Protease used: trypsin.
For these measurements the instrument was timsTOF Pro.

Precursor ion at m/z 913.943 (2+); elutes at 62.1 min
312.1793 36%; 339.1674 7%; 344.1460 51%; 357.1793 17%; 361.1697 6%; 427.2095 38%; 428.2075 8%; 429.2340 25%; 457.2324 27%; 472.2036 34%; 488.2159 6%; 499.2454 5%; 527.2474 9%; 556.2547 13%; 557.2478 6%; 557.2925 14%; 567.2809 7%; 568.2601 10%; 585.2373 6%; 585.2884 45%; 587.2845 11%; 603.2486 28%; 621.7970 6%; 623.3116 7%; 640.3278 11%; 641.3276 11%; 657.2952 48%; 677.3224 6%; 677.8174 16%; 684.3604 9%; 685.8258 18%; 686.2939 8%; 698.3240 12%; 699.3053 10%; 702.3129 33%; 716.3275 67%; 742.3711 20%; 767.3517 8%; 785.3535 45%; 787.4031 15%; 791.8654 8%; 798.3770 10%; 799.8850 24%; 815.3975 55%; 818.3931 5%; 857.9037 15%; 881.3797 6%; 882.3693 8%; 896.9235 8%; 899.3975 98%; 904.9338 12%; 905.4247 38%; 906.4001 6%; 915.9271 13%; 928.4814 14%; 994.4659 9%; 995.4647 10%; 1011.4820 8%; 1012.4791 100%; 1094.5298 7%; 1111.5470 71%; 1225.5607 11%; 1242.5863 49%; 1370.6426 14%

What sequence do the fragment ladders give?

Precursor m/z 913.943 at 2+ works out to 1825.871 Da neutral mass.

Starting from water plus a proton (19.018), the y series reads from the C-terminus:
y2 312.1793: +293.1615 = maybe H + R; order not shown
y3 427.2095: +115.0302 = D
y4 556.2547: +129.0452 = E
y5 657.2952: +101.0405 = T
y6 785.3535: +128.0583 = Q
y7 899.3975: +114.0440 = N
y8 1012.4791: +113.0816 = L/I
y9 1111.5470: +99.0679 = V
y10 1242.5863: +131.0393 = M
y11 1370.6426: +128.0563 = Q
Interval from the last y ion to the full peptide (MH+): 456.24 = residues not identified by this step

b series, read from the N-terminus, beginning at a proton (1.007):
b? 344.1460: +343.1387 = residues not identified by this step
b? 457.2324: +113.0864 = L/I
b? 585.2884: +128.0560 = Q
b? 716.3275: +131.0391 = M
b? 815.3975: +99.0700 = V
b? 928.4814: +113.0839 = L/I

Reading, N- to C-terminus: {343.1387}LQMVLNQTED{293.1615} (unresolved stretches are given as masses). Each L may be isoleucine.

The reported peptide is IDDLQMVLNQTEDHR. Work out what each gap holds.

343.1387 = IDD (calculated 343.138)
293.1615 = HR (calculated 293.160)
Whole peptide: calculated 1825.863 Da, measured 1825.871.

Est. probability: 99%
Identified fragments: 1012.4791 y8 | 899.3975 y7 | 1111.5470 y9 | 716.3275 b6 | 815.3975 b7 | 344.1460 b3 | 1242.5863 y10 | 657.2952 y5 | 585.2884 b5 | 785.3535 y6 | 427.2095 y3 | 905.4247 prec-NH3²⁺ | 312.1793 y2 | 472.2036 internal-DDLQ | 457.2324 b4 | 429.2340 a4 | 799.8850 y13²⁺ | 742.3711 y12²⁺ | 685.8258 y11²⁺ | 357.1793 internal-DLQ | 787.4031 a7 | 1370.6426 y11 | 928.4814 b8 | 557.2925 a5 | 556.2547 y4 | 904.9338 prec-H2O²⁺ | 698.3240 b6-H2O | 1225.5607 y10-NH3 | 699.3053 b6-NH3 | 798.3770 b7-NH3 | 995.4647 y8-NH3 | 568.2601 b5-NH3 | 994.4659 y8-H2O | 882.3693 y7-NH3 | 767.3517 y6-H2O | 567.2809 b5-H2O | 1094.5298 y9-NH3 | 488.2159 internal-DLQM | 621.7970 y10²⁺ | 677.3224 y11-NH3²⁺ | 881.3797 y7-H2O